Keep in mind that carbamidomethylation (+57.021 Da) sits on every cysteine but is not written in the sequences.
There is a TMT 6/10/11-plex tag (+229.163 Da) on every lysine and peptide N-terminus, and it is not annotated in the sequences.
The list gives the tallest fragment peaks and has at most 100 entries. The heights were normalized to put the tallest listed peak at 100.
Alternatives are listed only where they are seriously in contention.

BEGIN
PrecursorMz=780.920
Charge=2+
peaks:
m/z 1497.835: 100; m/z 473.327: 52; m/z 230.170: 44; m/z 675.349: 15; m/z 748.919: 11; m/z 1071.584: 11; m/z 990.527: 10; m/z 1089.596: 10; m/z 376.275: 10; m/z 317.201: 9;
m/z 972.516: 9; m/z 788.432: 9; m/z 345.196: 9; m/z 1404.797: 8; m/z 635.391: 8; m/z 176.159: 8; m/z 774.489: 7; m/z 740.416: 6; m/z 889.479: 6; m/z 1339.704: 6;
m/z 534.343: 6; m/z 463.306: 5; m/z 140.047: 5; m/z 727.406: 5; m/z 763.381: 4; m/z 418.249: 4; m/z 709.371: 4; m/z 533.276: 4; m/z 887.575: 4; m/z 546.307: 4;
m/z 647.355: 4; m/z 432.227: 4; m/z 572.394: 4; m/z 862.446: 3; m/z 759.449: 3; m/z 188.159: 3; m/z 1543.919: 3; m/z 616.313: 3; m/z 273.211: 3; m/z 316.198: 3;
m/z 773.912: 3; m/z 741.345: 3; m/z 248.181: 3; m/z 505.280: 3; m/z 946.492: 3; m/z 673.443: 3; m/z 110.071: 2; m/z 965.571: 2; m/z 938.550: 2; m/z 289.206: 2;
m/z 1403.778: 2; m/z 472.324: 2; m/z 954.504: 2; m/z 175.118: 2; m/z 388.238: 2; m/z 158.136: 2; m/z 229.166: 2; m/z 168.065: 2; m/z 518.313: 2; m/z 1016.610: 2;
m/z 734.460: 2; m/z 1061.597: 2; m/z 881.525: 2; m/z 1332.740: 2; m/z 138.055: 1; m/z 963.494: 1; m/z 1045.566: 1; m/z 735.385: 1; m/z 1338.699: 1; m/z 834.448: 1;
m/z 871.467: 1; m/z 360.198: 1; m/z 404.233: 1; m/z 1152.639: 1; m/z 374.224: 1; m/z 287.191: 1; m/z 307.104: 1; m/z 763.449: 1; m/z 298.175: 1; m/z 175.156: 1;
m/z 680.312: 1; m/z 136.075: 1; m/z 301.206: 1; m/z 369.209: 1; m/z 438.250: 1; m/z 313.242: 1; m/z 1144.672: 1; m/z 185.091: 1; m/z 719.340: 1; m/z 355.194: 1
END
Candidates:
1. DSTM[Oxidation]FVTASK 90%
Mods: oxidation on M4
Calculated mass: 1559.8271 Da
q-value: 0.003
Organism: Nematostella vectensis
Neutral mass: 1559.825 Da
Residues the ladder does not order: none
Annotation: 376.275 y1, 463.306 y2, 534.343 y3, 635.391 y4, 734.460 y5, 881.525 y6, 345.196 b1, 432.227 b2, 533.276 b3, 680.312 b4, 1152.639 y9-CH4SO, 616.313 b4-CH4SO, 763.381 b5-CH4SO, 862.446 b6-CH4SO, 963.494 b7-CH4SO, 317.201 a1, 404.233 a2, 505.280 a3, 748.919 p-CH4SO++, 230.170 tag ion

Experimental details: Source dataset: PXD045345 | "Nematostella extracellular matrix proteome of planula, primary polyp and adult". The sample under study is from Nematostella vectensis. The sample: material: decellularized mesoglea (extracellular matrix). The protease here was trypsin. Instrument | Q Exactive.